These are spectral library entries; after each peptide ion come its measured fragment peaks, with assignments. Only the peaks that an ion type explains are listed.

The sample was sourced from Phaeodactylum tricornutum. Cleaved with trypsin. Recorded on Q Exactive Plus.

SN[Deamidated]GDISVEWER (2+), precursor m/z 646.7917
  102.06 <10> <immonium E>
  112.09 <4> <immonium R-NH3>
  145.06 <5> <internal N[Deamidated]G-CO>
  158.09 <7> <y1-NH3>
  159.09 <9> <immonium W>
  173.06 <6> <internal N[Deamidated]G>
  173.13 <6> <internal IS-CO>
  175.12 <43> <y1>
  185.06 <6> <b2-H2O>
  187.11 <4> <internal SV>
  201.12 <17> <internal IS>
  203.07 <16> <b2>
  229.12 <5> <internal DI>
  242.08 <8> <b3-H2O>
  260.09 <6> <b3>
  287.14 <4> <y2-NH3>
  288.08 <26> <internal N[Deamidated]GD>
  304.16 <7> <y2>
  357.10 <23> <b4-H2O>
  373.17 <6> <internal GDIS>
  375.11 <36> <b4>
  401.16 <4> <internal N[Deamidated]GDI>
  460.20 <19> <a5>
  470.19 <5> <b5-H2O>
  473.21 <6> <y3-NH3>
  488.19 <3> <b5>
  490.24 <21> <y3>
  601.27 <4> <y4-H2O>
  619.28 <23> <y4>
  718.35 <22> <y5>
  787.38 <5> <y6-H2O>
  805.38 <100> <y6>
  918.46 <27> <y7>
  1033.49 <14> <y8>
  1090.51 <12> <y9>
Assignment confidence: near certain, 98%

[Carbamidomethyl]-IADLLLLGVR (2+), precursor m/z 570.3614
  86.10 <52> <immonium L/I>
  143.12 <100> <a1>
  158.09 <2> <y1-NH3>
  175.12 <14> <y1>
  199.18 <3> <internal LL-CO>
  201.12 <4> <internal DL-CO>
  214.15 <27> <a2>
  227.17 <1> <internal LL>
  229.12 <2> <internal DL>
  242.15 <10> <b2>
  300.15 <1> <internal ADL>
  331.21 <7> <y3>
  342.20 <1> <internal DLL>
  357.18 <19> <b3>
  427.26 <3> <y4-NH3>
  444.29 <7> <y4>
  455.29 <1> <internal DLLL>
  470.26 <5> <b4>
  557.38 <10> <y5>
  670.46 <15> <y6>
  783.54 <14> <y7>
  898.57 <34> <y8>
  969.60 <25> <y9>
Assignment confidence: very likely, 90%